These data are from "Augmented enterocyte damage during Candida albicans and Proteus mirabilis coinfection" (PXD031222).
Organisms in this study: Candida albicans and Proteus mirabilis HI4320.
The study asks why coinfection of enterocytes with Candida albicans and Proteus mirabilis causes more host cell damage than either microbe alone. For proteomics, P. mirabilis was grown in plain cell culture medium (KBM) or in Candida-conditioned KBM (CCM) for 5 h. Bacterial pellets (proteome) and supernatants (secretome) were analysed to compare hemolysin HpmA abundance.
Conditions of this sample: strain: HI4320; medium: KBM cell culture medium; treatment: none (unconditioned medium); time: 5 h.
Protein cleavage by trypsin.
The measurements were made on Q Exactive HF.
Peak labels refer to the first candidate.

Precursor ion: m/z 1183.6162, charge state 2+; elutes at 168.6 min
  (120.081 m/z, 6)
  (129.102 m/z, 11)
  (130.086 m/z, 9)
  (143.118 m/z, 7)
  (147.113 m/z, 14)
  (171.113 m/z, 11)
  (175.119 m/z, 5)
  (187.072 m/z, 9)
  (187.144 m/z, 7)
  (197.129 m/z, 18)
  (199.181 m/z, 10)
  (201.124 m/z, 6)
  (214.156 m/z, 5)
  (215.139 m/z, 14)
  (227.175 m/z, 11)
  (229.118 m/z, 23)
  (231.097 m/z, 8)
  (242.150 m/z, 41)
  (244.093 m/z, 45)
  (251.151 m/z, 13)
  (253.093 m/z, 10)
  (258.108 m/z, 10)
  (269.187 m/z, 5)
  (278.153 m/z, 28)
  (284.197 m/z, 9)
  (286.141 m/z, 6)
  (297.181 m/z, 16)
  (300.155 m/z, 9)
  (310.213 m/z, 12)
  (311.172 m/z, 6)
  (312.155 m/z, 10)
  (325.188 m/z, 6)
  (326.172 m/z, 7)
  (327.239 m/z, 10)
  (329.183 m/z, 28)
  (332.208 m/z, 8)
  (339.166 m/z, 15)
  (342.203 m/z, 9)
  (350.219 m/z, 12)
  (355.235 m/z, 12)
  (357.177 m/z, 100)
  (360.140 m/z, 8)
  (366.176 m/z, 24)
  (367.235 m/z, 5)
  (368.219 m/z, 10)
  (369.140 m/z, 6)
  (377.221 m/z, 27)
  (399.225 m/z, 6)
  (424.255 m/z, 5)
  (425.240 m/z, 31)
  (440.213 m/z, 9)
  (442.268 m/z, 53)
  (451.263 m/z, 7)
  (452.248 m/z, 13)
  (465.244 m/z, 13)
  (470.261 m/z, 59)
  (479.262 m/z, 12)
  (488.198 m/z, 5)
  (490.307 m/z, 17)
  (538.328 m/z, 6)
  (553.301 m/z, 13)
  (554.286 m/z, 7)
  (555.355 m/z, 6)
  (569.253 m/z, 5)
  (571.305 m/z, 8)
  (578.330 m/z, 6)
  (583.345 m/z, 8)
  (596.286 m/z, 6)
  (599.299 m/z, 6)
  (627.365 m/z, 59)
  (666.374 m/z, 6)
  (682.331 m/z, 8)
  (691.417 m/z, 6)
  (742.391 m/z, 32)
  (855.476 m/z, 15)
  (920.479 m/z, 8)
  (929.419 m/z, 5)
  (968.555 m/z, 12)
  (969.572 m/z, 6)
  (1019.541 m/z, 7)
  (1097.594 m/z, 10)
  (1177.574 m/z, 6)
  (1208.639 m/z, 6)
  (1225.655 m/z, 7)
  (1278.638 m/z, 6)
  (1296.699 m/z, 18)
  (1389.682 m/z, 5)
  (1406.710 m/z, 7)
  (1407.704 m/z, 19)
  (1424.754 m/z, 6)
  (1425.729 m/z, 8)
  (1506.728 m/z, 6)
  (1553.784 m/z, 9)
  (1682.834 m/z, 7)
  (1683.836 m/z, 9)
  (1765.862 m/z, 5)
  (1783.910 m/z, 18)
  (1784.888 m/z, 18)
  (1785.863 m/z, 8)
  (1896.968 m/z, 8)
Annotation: y1+ 147.113 | y2+ 278.153 | y3+ 377.221 | y4+ 490.307 | y5+ 627.365 | y6+ 742.391 | y7+ 855.476 | y8+ 968.555 | y9+ 1097.594 | y10+ 1225.655 | y11+ 1296.699 | y12+ 1424.754 | y13+ 1553.784 | y14+ 1682.834 | y16+ 1896.968 | b2+ 229.118 | b3+ 300.155 | b4+ 357.177 | b5+ 470.261 | b6+ 583.345 | y1-H2O+ 129.102 | y1-NH3+ 130.086 | y10-NH3+ 1208.639 | y15-H2O+ 1765.862 | b4-H2O+ 339.166 | b5-H2O+ 452.248 | b7-H2O+ 666.374 | a2+ 201.124 | a4+ 329.183 | a5+ 442.268 | internal-GL-CO 143.118 | internal-GL 171.113 | internal-DA 187.072 | internal-LT-CO 187.144 | internal-LT-H2O 197.129 | internal-LL-CO 199.181 | internal-LT 215.139 | internal-LL 227.175 | internal-TE 231.097 | internal-AGL 242.150 | internal-DAG 244.093 | internal-HL 251.151 | internal-DH 253.093 | internal-EQ 258.108 | internal-GLL 284.197 | internal-LID 342.203 | internal-HLV 350.219 | internal-AGLL 355.235 | internal-TEE 360.140 | internal-IDH 366.176 | internal-DHLV 465.244 | internal-LIDH 479.262 | internal-TEEQ 488.198 | y14+ isotope 1683.836
Matches:
  LDAGLLTEEQAQELIDHLVMK (99%)
Modified residues: none | Chemical formula: C103H172N26O35S | Monoisotopic mass: 2365.2199 Da | Mass error: -0.9 ppm | Bonds covered: 19 of 20 | Protein's organism: Proteus mirabilis | Observed mass: 2365.218 Da